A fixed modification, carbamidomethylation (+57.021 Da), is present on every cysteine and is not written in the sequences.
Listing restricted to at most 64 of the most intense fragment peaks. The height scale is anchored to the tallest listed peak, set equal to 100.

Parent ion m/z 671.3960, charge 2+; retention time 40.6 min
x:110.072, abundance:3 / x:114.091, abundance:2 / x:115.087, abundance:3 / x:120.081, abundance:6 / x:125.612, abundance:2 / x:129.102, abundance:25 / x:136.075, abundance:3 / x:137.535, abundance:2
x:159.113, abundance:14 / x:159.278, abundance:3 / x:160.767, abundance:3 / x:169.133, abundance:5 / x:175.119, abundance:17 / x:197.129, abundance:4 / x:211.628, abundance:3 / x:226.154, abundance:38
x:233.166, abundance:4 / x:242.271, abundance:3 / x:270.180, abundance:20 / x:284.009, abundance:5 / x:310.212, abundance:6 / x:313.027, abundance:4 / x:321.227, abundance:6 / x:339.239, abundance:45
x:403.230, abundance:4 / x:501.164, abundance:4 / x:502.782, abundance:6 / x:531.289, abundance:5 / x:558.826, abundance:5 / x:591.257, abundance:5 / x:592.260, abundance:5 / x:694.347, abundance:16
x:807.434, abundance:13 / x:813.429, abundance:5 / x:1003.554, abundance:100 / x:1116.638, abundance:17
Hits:
#1 PKLPVLYQVER (confident)
Modified residues: none
Chemical formula: C63H104N16O16
Monoisotopic mass: 1340.7816 Da
Order not shown by the fragments: P1-K2, P4-V5, V9-E10
Annotated peaks: 1003.554 -> y8; 339.239 -> b3; 226.154 -> b2; 1116.638 -> y9; 175.119 -> y1; 694.347 -> y5; 807.434 -> y6; 310.212 -> LPV internal; 321.227 -> b3-H2O; 531.289 -> y4; 169.133 -> PV-CO internal; 558.826 -> y9^2; 403.230 -> y3; 197.129 -> PV internal; 136.075 -> immonium Y

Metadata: This sample is of Homo sapiens origin. Fragmentation: HCD.